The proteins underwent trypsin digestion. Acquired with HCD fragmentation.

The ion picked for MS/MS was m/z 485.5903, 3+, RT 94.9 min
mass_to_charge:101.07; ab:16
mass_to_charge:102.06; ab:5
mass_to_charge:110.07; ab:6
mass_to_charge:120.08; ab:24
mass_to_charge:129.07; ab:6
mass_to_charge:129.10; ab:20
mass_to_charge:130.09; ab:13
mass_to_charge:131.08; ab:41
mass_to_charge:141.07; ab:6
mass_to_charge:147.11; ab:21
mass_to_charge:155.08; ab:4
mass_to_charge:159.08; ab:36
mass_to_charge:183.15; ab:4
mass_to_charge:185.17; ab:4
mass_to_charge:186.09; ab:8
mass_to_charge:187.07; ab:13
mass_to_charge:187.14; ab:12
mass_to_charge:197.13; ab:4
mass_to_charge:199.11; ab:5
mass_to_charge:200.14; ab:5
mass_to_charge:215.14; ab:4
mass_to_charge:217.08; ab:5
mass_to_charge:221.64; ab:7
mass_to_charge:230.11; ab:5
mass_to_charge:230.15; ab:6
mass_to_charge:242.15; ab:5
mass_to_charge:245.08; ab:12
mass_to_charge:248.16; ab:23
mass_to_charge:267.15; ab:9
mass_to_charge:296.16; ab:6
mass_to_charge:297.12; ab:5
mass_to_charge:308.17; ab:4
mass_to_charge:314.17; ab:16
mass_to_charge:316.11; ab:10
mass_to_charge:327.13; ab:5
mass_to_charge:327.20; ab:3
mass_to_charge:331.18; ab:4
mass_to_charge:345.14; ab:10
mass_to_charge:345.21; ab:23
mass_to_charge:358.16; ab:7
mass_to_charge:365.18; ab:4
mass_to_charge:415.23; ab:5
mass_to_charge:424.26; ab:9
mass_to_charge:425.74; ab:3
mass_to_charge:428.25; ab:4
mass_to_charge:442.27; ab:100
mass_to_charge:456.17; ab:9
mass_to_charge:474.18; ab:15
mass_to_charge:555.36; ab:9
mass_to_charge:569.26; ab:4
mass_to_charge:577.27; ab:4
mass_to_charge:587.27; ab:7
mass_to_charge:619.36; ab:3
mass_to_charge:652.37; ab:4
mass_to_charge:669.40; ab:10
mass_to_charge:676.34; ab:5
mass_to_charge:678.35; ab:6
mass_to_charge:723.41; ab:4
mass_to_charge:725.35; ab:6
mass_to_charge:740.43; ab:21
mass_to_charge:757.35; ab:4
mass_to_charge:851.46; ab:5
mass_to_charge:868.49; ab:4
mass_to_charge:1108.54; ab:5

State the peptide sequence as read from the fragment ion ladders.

In neutral form, the 3+ precursor at m/z 485.5903 has a mass of 1453.749 Da.

y-ion series, C-terminus onward, starting at 19.018 (water plus a proton):
y1 147.11: +128.09 = K
y2 248.16: +101.05 = T
y3 345.21: +97.05 = P
y4 442.27: +97.06 = P
y5 555.36: +113.09 = L/I
y6 669.40: +114.04 = N
y7 740.43: +71.03 = A
y8 868.49: +128.06 = Q
Going from the last y ion to the whole peptide (MH+): 586.27 = a stretch of undetermined residues

b ions in order from the N-terminus, measured from a proton (1.007):
b2 159.08: +158.07 = tentatively A + S, or G + T, order unknown
b3 230.11: +71.03 = A
b4 345.14: +115.03 = D
b5 474.18: +129.04 = E
b6 587.27: +113.09 = L/I

What the steps support is <gap 158.07>ADELQANLPPTK; they leave the rest open. I and L are not distinguished.

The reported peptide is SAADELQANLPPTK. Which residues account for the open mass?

SA weighs 158.069, for the gap of 158.07.
Calculated mass 1453.741 Da; observed 1453.749 Da.

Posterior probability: 0.99
Assigned peaks: 101.07: imm. Q, 102.06: imm. E, 129.10: y1-H2O, 130.09: y1-NH3, 131.08: a2, 141.07: b2-H2O, 147.11: y1, 159.08: b2, 186.09: internal AN, 187.07: internal AD, 199.11: internal PT, 217.08: internal DE-CO, 221.64: y4²⁺, 230.11: b3, 230.15: y2-H2O, 242.15: internal LQ, 245.08: internal DE, 248.16: y2, 296.16: internal PPT, 316.11: internal ADE, 327.13: b4-H2O, 327.20: y3-H2O, 345.14: b4, 345.21: y3, 358.16: internal DEL, 424.26: y4-H2O, 425.74: y8-H2O²⁺, 442.27: y4, 456.17: b5-H2O, 474.18: b5, 555.36: y5, 569.26: b6-H2O, 587.27: b6, 652.37: y6-NH3, 669.40: y6, 723.41: y7-NH3, 740.43: y7, 851.46: y8-NH3, 868.49: y8